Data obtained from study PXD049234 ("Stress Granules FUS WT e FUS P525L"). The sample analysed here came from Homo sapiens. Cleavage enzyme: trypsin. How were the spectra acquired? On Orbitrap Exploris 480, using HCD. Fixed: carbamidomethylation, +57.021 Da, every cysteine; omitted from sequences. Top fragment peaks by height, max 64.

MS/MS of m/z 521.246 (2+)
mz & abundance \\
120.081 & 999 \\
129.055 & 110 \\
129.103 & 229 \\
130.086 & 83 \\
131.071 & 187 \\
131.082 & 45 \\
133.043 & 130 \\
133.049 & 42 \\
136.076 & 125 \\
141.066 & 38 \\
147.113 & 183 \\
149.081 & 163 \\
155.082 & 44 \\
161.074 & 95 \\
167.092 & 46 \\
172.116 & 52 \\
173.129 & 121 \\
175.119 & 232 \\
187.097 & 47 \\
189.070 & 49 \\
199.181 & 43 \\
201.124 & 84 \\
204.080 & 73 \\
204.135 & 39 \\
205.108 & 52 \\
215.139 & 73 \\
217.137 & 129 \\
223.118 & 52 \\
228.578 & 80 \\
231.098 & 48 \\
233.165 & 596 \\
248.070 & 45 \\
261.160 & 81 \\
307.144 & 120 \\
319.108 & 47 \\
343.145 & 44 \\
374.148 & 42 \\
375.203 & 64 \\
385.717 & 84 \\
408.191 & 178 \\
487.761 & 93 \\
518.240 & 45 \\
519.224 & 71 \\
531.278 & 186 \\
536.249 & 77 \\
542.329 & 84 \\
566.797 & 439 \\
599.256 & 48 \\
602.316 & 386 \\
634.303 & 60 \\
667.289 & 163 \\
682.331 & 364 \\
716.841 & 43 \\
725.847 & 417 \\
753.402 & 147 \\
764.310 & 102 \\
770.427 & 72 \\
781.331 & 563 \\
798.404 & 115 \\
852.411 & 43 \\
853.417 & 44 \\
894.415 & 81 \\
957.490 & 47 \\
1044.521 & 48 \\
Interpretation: FINMQTCK - high
Modified residues: only the fixed ones
Formula: C44H72N12O13S2
Intensity explained: 44%
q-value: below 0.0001
Protein match: TBC1 domain family member 31 (TBC1D31, Q96DN5)
Protein's organism: Homo sapiens
Order not fixed by the main ion series: none
Matched peaks: 120.081 -> imm F | 233.165 -> a2 | 781.331 -> y6 | 129.103 -> y1-H2O | 147.113 -> y1 | 408.191 -> y3 | 667.289 -> y5 | 133.043 -> imm C(cam) | 307.144 -> y2 | 764.310 -> y6-NH3 | 130.086 -> y1-NH3 | 894.415 -> y7 | 261.160 -> b2 | 536.249 -> y4 | 519.224 -> y4-NH3 | 375.203 -> b3 | 634.303 -> b5 | 518.240 -> y4-H2O | 374.148 -> internal-NMQ